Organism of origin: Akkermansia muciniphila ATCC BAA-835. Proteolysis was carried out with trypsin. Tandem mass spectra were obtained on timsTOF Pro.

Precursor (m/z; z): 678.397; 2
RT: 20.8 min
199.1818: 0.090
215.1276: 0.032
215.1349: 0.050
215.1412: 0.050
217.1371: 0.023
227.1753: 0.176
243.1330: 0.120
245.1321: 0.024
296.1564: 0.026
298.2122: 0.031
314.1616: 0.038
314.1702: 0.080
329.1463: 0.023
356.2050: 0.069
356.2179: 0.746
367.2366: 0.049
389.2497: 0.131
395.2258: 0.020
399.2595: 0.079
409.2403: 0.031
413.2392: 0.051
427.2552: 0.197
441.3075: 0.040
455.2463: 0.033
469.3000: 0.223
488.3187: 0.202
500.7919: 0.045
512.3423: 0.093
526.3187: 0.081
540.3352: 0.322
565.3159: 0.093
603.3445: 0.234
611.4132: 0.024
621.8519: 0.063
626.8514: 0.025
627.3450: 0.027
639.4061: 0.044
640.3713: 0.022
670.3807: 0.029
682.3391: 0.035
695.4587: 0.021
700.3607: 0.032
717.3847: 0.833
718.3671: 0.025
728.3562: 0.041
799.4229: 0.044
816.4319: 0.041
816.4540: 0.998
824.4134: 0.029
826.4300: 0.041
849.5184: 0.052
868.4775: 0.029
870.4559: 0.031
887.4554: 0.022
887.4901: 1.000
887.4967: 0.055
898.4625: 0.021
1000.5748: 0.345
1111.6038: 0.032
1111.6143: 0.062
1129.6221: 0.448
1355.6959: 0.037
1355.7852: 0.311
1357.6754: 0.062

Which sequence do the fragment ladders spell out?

Precursor at m/z 678.397 and 2+, hence neutral mass 1354.779 Da.

With water plus a proton (19.018) as the starting point, the y ladder from the C-terminus reads:
y ion 389.2497: +370.2319 = a gap (residues unknown)
y ion 488.3187: +99.0690 = V
y ion 603.3445: +115.0258 = D
y ion 717.3847: +114.0402 = N
y ion 816.4540: +99.0693 = V
y ion 887.4967: +71.0427 = A
y ion 1000.5748: +113.0781 = L/I
y ion 1129.6221: +129.0473 = E
Interval from the last y ion to the full peptide (MH+): 226.16 = possibly L/I + L/I

b series read N-terminus first; origin at a proton (1.007):
b2 227.1753: +226.1680 = possibly L/I + L/I
b3 356.2179: +129.0426 = E
b4 469.3000: +113.0821 = L/I
b5 540.3352: +71.0352 = A
b6 639.4061: +99.0709 = V
b8 868.4775: +229.0714 = a gap that fits D + N (order open)

From these steps alone: {226.1680}ELAVNDV{370.2319}. Read L as L or I.

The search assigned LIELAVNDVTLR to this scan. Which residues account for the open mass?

226.1680: LI, 226.168 by calculation
370.2319: TLR, 370.233 by calculation
Total: 1354.782 Da calculated, 1354.779 Da from the precursor.

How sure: high, 99%
Identified fragments:
- a2, 199.18
- b2, 227.18
- int. IE, 243.13
- int. ELA, 314.17
- int. VND, 329.15
- b3, 356.22
- y3, 389.25
- int. ELAV, 413.24
- int. IELA, 427.26
- a4, 441.31
- b4, 469.30
- y4, 488.32
- y9 2+, 500.79
- a5, 512.34
- b5, 540.34
- y10 2+, 565.32
- y5, 603.34
- a6, 611.41
- y11 2+, 621.85
- b6, 639.41
- y6-NH3, 700.36
- y6, 717.38
- y7-NH3, 799.42
- y7, 816.45
- b8, 868.48
- y8-NH3, 870.46
- y8, 887.50
- y9, 1000.57
- y10-H2O, 1111.61
- y10, 1129.62
- p, 1355.79